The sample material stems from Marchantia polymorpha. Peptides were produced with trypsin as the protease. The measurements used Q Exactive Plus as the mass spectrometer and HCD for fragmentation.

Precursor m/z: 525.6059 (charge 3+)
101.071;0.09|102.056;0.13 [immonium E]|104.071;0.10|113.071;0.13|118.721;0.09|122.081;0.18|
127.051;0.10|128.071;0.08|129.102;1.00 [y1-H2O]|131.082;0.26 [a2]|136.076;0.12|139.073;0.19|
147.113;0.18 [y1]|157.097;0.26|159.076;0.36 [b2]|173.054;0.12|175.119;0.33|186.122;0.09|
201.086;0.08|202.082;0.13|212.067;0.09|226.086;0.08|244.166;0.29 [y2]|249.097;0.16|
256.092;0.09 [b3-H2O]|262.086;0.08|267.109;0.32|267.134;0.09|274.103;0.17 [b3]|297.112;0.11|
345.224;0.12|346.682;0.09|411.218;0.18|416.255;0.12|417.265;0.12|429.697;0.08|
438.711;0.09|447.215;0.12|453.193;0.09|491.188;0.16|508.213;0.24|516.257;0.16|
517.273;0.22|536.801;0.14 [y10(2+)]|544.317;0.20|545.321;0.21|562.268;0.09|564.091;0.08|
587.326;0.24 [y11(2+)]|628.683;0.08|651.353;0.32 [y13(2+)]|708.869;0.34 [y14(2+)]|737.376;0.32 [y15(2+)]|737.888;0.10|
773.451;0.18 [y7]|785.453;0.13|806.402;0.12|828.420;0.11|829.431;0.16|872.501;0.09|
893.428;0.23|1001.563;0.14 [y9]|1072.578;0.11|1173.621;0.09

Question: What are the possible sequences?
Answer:
- TGN(deam)GATAEVSKGEKPK, probability 0.99